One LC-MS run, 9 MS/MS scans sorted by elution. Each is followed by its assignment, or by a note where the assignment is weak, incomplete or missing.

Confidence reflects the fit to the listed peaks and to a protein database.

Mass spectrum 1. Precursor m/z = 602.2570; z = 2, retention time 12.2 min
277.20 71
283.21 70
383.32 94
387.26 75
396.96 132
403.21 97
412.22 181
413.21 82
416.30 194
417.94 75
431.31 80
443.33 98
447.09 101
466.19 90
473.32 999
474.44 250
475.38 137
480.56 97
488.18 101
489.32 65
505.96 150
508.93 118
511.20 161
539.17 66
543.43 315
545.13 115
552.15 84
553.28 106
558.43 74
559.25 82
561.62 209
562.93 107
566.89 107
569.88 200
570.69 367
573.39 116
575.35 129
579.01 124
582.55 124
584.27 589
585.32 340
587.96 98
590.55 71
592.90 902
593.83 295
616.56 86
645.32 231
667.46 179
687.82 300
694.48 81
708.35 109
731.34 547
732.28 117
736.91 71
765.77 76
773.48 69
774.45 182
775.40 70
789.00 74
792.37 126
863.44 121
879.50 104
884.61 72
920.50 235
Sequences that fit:
* GPEGAM[Oxidation]GDP[Oxidation]GQR	0.70
Peak annotations: y7^2 (396.96); b5 (412.22); y4 (473.32); y4+i (474.44); b6 (559.25); parent-18^2 (592.90); y6 (645.32); b8 (731.34); b8+i (732.28); y7 (792.37); y8 (863.44); y9 (920.50)

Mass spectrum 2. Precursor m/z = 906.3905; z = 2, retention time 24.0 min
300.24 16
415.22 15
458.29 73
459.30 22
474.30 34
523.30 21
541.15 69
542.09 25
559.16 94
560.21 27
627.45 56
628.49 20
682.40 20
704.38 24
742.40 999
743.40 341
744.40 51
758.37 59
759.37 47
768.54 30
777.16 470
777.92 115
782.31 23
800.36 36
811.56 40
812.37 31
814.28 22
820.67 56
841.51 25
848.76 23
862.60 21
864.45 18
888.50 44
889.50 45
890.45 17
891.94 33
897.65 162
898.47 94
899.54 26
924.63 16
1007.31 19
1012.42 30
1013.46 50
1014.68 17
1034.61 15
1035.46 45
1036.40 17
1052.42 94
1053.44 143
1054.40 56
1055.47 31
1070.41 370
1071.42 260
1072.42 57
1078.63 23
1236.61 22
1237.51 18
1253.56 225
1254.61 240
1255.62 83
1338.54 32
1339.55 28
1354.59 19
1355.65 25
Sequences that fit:
* DGSP[Oxidation]GEP[Oxidation]GANGVP[Oxidation]GNPGER	0.40
* DGSP[Oxidation]GEP[Oxidation]GANGVPGNP[Oxidation]GER	0.30
The fragments leave the site open.
Peak annotations (best match): y4 (458.29); y4+i (459.30); b6-18 (541.15); b6-18+i (542.09); b6 (559.16); b6+i (560.21); y13^2 (627.45); y7 (742.40); y7+i (743.40); y16^2 (777.16); b9-18 (782.31); b9 (800.36); y8 (841.51); parent-18^2 (897.65); y9 (898.47); y9+i (899.54); y10 (1012.42); b12-18 (1052.42); b12-17 (1053.44); b12-17+i (1054.40); b12 (1070.41); b12+i (1071.42); y13-17 (1236.61); y13-17+i (1237.51); y13 (1253.56); b15 (1354.59)

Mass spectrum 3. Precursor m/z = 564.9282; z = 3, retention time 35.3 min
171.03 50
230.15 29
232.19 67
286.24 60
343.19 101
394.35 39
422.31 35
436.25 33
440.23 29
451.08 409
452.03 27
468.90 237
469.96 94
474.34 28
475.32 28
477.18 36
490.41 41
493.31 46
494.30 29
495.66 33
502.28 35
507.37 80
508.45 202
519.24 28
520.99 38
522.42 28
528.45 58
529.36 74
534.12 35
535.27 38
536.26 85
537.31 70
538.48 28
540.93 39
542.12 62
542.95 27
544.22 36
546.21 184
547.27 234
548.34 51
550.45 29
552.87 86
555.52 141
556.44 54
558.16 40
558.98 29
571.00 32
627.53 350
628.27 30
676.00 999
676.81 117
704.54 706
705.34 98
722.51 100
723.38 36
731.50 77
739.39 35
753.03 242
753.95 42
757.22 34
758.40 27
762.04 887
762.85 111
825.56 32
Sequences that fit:
* GLDGPP[Oxidation]GFP[Oxidation]GPHGQDGR	0.70
* GLDGPP[Oxidation]GFPGP[Oxidation]HGQDGR	0.05
The fragments leave the site open.
Peak annotations (best match): b2 (171.03); y2 (232.19); b3 (286.24); b4 (343.19); b5 (440.23); y13^3 (451.08); y9^2 (468.90); y15^3 (508.45); b6-18 (535.27); y16^3 (546.21); y12^2 (627.53); y13^2 (676.00); y14^2 (704.54); b15-18^2 (722.51); y15-18^2 (753.03); y15^2 (762.04)

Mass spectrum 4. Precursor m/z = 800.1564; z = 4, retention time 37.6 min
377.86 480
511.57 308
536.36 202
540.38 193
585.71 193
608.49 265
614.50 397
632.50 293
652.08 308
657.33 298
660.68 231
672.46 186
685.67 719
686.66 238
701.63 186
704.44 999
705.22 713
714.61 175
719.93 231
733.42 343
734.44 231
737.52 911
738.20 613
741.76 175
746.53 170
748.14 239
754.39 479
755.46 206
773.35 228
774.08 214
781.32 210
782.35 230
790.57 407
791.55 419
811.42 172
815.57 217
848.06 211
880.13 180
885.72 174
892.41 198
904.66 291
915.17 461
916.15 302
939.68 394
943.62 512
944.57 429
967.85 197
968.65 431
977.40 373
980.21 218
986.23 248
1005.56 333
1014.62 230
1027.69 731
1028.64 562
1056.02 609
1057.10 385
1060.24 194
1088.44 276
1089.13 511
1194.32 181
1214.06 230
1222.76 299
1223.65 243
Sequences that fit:
* GTKGP[Oxidation]KGENGIVGPTGP[Oxidation]VGAAGPSGPNGPP[Oxidation]GPAGSR	0.10
* GTKGP[Oxidation]KGENGIVGP[Oxidation]TGPVGAAGPSGPNGPP[Oxidation]GPAGSR	0.10
* GTKGPKGENGIVGP[Oxidation]TGP[Oxidation]VGAAGPSGPNGPP[Oxidation]GPAGSR	0.10
The fragments leave the site open.
Peak annotations (best match): y8^2 (377.86); y12^2 (540.38); y14^2 (632.50); y7 (657.33); y8 (754.39); y8+i (755.46); b17^2 (790.57); y9 (811.42); b28^3 (815.57); b29^3 (848.06); b21^2 (939.68); b24^2 (1060.24); b25^2 (1088.44); b27^2 (1194.32); b28^2 (1222.76)

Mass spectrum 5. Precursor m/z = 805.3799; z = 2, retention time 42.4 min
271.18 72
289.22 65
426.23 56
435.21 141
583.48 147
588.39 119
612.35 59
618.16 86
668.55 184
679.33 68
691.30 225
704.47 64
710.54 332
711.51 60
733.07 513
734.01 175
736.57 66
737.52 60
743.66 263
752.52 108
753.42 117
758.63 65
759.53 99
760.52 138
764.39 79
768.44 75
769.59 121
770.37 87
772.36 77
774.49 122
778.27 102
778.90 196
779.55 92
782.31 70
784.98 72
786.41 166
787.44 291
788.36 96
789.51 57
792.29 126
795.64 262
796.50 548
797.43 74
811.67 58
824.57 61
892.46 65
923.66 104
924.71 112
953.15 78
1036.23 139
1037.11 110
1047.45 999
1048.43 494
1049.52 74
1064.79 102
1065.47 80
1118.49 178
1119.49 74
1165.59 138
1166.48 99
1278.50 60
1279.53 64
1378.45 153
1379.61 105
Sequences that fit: unknown

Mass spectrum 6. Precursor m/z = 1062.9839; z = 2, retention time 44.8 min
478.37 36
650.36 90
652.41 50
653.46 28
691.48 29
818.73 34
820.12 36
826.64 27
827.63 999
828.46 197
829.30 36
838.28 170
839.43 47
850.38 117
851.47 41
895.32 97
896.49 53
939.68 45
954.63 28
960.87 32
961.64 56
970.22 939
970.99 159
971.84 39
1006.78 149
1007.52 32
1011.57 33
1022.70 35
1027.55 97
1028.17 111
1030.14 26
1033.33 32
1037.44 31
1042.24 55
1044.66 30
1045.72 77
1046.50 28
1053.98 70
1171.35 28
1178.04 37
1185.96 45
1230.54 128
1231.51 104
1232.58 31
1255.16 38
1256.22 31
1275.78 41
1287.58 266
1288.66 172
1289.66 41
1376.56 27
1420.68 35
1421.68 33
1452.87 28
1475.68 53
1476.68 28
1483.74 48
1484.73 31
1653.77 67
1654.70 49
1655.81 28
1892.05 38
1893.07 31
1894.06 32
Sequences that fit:
* GEP[Oxidation]GDP[Oxidation]GPVGPP[Oxidation]GLSIGDEDSK	0.35
Peak annotations: y6 (650.36); y17^2 (827.63); b9 (838.28); b9+i (839.43); y8 (850.38); y8+i (851.47); b10 (895.32); b10+i (896.49); y20^2 (970.22); parent-18^2 (1053.98); y12 (1230.54); y12+i (1231.51); y13 (1287.58); y13+i (1288.66); b16 (1475.68); b16+i (1476.68); y15 (1483.74); y15+i (1484.73); y17 (1653.77); y17+i (1654.70)

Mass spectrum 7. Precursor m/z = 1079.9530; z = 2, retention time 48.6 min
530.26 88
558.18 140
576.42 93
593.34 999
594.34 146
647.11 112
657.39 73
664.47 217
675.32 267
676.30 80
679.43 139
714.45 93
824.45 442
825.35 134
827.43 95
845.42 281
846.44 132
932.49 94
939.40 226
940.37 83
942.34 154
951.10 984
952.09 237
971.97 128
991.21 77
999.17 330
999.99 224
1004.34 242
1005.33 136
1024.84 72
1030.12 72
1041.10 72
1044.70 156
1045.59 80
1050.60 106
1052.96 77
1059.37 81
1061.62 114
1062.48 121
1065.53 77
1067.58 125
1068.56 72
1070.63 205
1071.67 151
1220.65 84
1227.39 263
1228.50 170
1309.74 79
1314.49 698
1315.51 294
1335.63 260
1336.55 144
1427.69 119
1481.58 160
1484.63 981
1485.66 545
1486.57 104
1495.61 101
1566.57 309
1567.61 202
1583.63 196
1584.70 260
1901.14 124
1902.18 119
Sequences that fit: unknown

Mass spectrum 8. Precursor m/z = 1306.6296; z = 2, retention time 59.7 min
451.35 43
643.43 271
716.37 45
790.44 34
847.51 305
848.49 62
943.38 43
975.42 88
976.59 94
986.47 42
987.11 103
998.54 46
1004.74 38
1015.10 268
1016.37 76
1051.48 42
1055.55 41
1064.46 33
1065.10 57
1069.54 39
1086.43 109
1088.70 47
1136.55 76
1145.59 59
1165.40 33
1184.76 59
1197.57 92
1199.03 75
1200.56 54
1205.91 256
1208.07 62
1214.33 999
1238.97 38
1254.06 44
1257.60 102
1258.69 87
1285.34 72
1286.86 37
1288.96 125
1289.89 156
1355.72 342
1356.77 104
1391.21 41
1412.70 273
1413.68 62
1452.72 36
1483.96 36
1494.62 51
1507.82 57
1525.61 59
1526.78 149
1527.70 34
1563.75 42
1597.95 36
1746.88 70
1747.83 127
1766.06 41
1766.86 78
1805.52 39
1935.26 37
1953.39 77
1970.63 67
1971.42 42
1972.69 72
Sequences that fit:
* GQP[Oxidation]GEVGPQGYNGPP[Oxidation]GLQGFP[Oxidation]GLQGR	0.65
Peak annotations: y6 (643.43); y7 (790.44); y8 (847.51); y9 (975.42); y19^2 (986.47); y20^2 (1015.10); y21^2 (1064.46); b11-17 (1069.54); b11 (1086.43); y10 (1088.70); y11 (1145.59); b12 (1200.56); y24^2 (1214.33); b13 (1257.60); y12 (1258.69); y13 (1355.72); y13+i (1356.77); y14 (1412.70); y14+i (1413.68); y15 (1526.78); y15+i (1527.70); y17 (1746.88); b18-18 (1747.83)

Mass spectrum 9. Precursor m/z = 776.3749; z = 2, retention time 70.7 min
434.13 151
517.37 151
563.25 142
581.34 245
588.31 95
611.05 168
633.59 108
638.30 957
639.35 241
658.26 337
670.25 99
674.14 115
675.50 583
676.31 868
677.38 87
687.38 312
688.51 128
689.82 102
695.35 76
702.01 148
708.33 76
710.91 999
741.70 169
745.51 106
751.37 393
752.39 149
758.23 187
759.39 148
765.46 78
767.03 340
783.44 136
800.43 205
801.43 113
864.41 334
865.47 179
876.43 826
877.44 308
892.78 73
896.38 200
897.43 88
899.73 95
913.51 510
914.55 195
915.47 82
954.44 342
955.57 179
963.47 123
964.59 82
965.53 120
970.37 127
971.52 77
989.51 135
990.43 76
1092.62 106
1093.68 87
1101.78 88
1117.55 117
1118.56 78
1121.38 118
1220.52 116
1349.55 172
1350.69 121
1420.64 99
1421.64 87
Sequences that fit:
* AC[Carbamidomethyl]N[Deamidated]LEVILGFDGSR	0.85
Mass error: -3.0 ppm
Explained intensity: 33%
Stretches of unproven order: A1-L4, D11-R14
Peak annotations: y4 (434.13); y5-18 (563.25); y5 (581.34); y6 (638.30); y6+i (639.35); b6-18 (670.25); y7 (751.37); y7+i (752.39); parent-18^2 (767.03); b7-18 (783.44); y8 (864.41); y8+i (865.47); b8-18 (896.38); b9-17 (954.44); b9-17+i (955.57); y9 (963.47); y9+i (964.59); y10 (1092.62); y10+i (1093.68)

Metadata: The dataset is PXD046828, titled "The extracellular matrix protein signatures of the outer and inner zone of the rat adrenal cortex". In terms of species, the sample is from Rattus norvegicus. Recorded for this sample: strain: Sprague-Dawley; extract: decellularized extracellular matrix; sex: female. For digestion, trypsin was used. Instrument = LTQ Orbitrap Velos; fragmentation = CID. MS2 resolution: low (0.5 m/z tolerance).